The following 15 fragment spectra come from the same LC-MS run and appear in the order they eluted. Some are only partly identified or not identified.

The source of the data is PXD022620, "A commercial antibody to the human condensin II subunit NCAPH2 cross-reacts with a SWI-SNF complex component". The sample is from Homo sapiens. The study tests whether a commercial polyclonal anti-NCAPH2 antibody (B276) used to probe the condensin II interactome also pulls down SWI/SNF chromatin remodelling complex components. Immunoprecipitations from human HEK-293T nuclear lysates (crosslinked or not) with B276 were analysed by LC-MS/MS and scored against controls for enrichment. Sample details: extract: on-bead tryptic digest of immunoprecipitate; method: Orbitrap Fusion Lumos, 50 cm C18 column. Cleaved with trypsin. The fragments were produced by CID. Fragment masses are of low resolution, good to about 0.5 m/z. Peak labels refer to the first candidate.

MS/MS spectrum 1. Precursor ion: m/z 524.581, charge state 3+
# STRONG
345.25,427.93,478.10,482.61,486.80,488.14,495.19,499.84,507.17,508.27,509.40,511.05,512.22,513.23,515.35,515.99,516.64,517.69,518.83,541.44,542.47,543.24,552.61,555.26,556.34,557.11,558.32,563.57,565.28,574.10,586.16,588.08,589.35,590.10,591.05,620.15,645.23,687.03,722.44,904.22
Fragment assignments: 555.26 y5 | 722.44 y12^2 | 904.22 b8 | 552.61 b10^2 +IS | 588.08 b11^2 +A | 645.23 b12^2 +L | 556.34 y5 M+1
Leading candidate: AGEEHYNCISALHK
P(correct): 90%
Runners-up: nothing close

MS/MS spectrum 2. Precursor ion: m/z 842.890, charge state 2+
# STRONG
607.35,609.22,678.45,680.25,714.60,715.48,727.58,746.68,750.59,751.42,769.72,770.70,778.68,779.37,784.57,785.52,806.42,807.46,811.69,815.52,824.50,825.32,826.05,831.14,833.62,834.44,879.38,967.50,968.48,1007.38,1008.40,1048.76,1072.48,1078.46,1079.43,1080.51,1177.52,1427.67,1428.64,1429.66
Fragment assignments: 609.22 y5 | 680.25 y6 +A | 879.38 y8 +QA | 1007.38 y10 +GA | 1078.46 y11 +A | 1177.52 y12 +V | 750.59 y15^2 +PPQ | 607.35 b7 | 678.45 b8 +A | 806.42 b10 +GA | 833.62 p-18^2 | 1008.40 y10 M+1 | 1079.43 y11 M+1
Leading candidate: AGGPPQVAGAQAACSEDR
P(correct): 90%
Runners-up: nothing close

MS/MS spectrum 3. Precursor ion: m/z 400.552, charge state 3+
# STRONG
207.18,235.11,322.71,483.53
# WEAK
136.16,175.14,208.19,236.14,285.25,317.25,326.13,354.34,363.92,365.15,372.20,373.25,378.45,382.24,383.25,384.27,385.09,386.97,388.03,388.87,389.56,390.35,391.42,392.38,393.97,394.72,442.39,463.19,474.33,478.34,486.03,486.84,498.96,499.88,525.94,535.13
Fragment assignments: nothing assigned
Leading candidate: SLGSAGPSGTLPR
P(correct): 90%
Runners-up: nothing close

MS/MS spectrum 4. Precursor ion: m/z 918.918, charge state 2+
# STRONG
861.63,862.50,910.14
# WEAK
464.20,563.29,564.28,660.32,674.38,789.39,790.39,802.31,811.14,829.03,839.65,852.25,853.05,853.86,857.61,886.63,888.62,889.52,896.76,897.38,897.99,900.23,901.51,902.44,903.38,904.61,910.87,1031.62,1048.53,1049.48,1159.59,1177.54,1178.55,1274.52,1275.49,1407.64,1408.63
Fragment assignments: 464.20 y4 | 563.29 y5 +V | 1048.53 y9 | 1177.54 y10 +E | 1407.64 y12 +TE | 861.63 y15^2 +TGR | 660.32 b6 | 789.39 b7 +E | 1274.52 b11 | 674.38 y6-18 | 1159.59 y10-18 | 910.14 p-18^2 | 564.28 y5 M+1 | 790.39 b7 M+1 | 1049.48 y9 M+1 | 1178.55 y10 M+1 | 1275.49 b11 M+1 | 1408.63 y12 M+1
Leading candidate: DTGRTEEQPMEVSVCR
P(correct): 90%
Runners-up: nothing close

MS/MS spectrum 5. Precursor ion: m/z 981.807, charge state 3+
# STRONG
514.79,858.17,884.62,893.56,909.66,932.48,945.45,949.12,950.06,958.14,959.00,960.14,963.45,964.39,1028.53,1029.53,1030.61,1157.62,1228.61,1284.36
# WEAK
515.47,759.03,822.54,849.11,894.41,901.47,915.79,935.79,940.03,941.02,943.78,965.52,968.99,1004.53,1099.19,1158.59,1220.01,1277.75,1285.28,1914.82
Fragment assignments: 1028.53 y9 | 514.79 y9^2 | 1157.62 y10 +E | 1228.61 y11 +A | 943.78 y26^3 | 822.54 b15^2 | 858.17 b16^2 +A | 893.56 b17^2 +A | 1914.82 b18 +E | 958.14 b18^2 | 1220.01 b23^2 | 1284.36 b24^2 +Q | 849.11 b16-18^2 | 884.62 b17-18^2 | 949.12 b18-18^2 | 1029.53 y9 M+1
Leading candidate: IRLEDGQTADGQTEEAAEPGEQLQTQK as its M+1 isotope
P(correct): 90%
Runners-up: nothing close

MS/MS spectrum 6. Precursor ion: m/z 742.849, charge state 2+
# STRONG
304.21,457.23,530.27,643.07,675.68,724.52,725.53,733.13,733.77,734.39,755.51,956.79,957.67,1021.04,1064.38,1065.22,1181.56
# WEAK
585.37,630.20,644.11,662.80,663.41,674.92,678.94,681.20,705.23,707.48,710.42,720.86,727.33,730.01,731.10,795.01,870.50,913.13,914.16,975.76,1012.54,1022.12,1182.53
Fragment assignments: 304.21 y2 +ER | 678.94 y12^2 | 1181.56 b11 | 705.23 y6-17 | 733.77 p-18^2 | 1182.53 b11 M+1
Leading candidate: KPASFMTSICDER
P(correct): 90%
Runners-up: nothing close

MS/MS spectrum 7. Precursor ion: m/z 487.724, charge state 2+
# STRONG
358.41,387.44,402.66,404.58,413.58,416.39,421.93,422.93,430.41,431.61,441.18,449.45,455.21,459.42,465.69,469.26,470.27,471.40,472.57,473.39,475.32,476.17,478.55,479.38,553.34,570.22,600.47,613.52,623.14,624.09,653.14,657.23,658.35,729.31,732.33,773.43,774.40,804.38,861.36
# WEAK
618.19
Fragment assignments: 441.18 y3 +YCR | 570.22 y4 +E | 657.23 y5 +S | 804.38 y6 +F | 402.66 y6^2 | 861.36 y7 +G | 478.55 p-18^2 | 658.35 y5 M+1
Leading candidate: LGFSEYCR
P(correct): 90%
Runners-up: nothing close

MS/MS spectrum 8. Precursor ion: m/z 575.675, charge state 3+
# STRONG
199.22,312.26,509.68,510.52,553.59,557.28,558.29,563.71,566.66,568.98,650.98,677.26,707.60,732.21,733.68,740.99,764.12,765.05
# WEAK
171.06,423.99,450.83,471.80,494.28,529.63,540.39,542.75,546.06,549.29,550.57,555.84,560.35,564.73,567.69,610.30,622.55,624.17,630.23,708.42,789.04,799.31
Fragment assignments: 423.99 y7^2 | 622.55 y11^2 | 650.98 y12^2 +G | 707.60 y13^2 +I | 764.12 y14^2 +L | 542.75 y15^3 +V | 199.22 b2 +VV | 312.26 b3 +L | 733.68 b14^2 | 171.06 a2 | 509.68 y14^3 or b10-18^2
Leading candidate: VVLIGGKPDRVVECIK
P(correct): 90%
Runners-up: nothing close

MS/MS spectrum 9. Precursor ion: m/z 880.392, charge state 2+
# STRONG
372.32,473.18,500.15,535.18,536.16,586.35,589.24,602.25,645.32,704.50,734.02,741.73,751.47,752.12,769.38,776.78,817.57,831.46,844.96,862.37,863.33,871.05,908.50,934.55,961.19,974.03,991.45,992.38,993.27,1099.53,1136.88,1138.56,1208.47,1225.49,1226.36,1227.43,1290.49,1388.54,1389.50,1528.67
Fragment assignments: 473.18 y5 | 602.25 y6 +E | 831.46 y8 +ND | 934.55 y9 +C | 991.45 y10 +G | 1138.56 y11 +F | 1225.49 y12 +S | 1388.54 y13 +Y | 372.32 b4 | 535.18 b5 +Y | 769.38 b7 +SF | 1528.67 b15 | 1208.47 y12-17 | 751.47 b7-18 | 992.38 y10 M+1 | 1226.36 y12 M+1 | 1389.50 y13 M+1
Leading candidate: SGQVYSFGCNDEGALGR
P(correct): 90%
Runners-up: nothing close

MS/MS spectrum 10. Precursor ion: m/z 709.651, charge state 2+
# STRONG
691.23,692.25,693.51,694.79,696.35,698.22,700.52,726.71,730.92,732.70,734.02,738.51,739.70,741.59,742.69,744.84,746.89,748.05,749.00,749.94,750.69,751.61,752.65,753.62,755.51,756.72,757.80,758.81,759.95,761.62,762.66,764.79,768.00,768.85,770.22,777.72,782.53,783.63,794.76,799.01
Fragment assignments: nothing assigned
Leading candidate: no confident match

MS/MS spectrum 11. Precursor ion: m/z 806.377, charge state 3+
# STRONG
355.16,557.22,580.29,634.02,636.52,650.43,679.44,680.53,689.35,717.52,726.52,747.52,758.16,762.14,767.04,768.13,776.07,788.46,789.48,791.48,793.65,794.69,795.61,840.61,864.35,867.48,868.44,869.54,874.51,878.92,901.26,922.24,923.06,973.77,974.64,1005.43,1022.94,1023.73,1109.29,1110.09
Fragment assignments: 580.29 y4 | 679.44 y5 +V | 867.48 y7 +GM | 634.02 y11^2 | 747.52 y13^2 +VQ | 840.61 y15^2 +AD | 922.24 y16^2 +Y | 973.77 y17^2 +C | 1022.94 y18^2 +V | 1109.29 y20^2 +GD | 726.52 b14^2 | 776.07 b15^2 +V | 355.16 b4-18 | 557.22 b6-18 | 717.52 b14-18^2 | 767.04 b15-18^2 | 1005.43 b10-18 or y9-18 | 680.53 y5 M+1 | 868.44 y7 M+1
Leading candidate: EAGDVCYADVQKDGVGMVEYLR
P(correct): 90%
Runners-up: nothing close

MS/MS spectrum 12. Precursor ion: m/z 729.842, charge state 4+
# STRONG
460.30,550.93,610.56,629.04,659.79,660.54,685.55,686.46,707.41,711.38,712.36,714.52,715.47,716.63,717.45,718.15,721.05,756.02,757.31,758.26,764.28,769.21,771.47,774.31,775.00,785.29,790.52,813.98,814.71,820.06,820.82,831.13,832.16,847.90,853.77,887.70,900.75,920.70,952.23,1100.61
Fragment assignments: 610.56 y11^2 | 659.79 y12^2 +V | 774.31 y14^2 +TQ | 831.13 y15^2 +L | 887.70 y16^2 +L | 952.23 y17^2 +E | 721.05 y19^3 +EQ | 820.06 y22^3 +PAE | 853.77 y23^3 +T | 460.30 b5 | 757.31 b8 +PAE | 685.55 b13^2
Leading candidate: ASAETPAEEQELLTQVCGDVLSTCEHR
P(correct): 90%
Runners-up: nothing close

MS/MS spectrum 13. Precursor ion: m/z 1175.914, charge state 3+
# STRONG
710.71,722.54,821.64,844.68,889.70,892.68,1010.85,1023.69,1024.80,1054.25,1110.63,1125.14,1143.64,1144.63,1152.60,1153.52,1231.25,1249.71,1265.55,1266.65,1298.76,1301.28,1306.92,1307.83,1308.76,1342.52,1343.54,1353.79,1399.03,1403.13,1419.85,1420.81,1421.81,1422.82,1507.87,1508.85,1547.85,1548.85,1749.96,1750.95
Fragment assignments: 722.54 y6 | 821.64 y7 +V | 892.68 y8 +A | 1023.69 y9 +M | 1152.60 y10 +E | 1265.55 y11 +L | 1419.85 y13 +PG | 710.71 y13^2 | 1547.85 y14 +Q | 844.68 b8 | 1507.87 b14 | 1749.96 b16 +EI | 1054.25 b19^2 +TQQ | 1403.13 b26^2 | 1308.76 b24-18^2 | 1024.80 y9 M+1 | 1420.81 y13 M+1 | 1508.85 b14 M+1 | 1548.85 y14 M+1 | 1750.95 b16 M+1
Leading candidate: SMLASLQLANDYTVEITQQPGLEMAVDTMSLR
P(correct): 90%
Runners-up: nothing close

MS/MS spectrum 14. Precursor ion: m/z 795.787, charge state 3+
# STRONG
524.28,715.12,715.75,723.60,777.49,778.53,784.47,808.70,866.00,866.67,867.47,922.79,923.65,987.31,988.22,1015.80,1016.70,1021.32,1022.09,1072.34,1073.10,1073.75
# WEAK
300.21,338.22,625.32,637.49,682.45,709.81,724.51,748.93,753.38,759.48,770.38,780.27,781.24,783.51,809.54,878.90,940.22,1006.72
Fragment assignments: 723.60 y12^2 | 780.27 y13^2 +I | 808.70 y14^2 +G | 866.00 y15^2 +D | 922.79 y16^2 +L | 987.31 y17^2 +E | 1015.80 y18^2 +G | 1072.34 y19^2 +L | 770.38 b7 | 1006.72 y18-18^2 | 338.22 b3-18 | 524.28 b5-18 | 637.49 b6-18 | 625.32 b12-18^2
Leading candidate: ELLGELDGIDVLLQQLSVFKR
P(correct): 90%
Runners-up: nothing close

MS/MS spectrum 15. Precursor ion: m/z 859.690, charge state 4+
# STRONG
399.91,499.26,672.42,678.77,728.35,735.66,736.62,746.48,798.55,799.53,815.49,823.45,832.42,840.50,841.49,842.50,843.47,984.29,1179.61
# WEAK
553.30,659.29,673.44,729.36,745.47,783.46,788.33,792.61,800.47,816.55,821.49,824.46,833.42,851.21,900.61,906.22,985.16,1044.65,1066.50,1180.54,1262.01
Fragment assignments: 798.55 y8 | 399.91 y8^2 | 1044.65 y10 +FV | 735.66 y14^2 | 906.22 y17^2 +LDL | 1066.50 b9 | 1179.61 b10 +I | 984.29 b17^2 | 499.26 y5-18 | 840.50 y16-18^2 | 832.42 b7-18 | 799.53 y8 M+1 | 833.42 b7-18 M+1 | 1180.54 b10 M+1
Leading candidate: LMTPEMFSEILCDDLDLNPLTFVPAIASAIR
P(correct): 60%
Runners-up: nothing close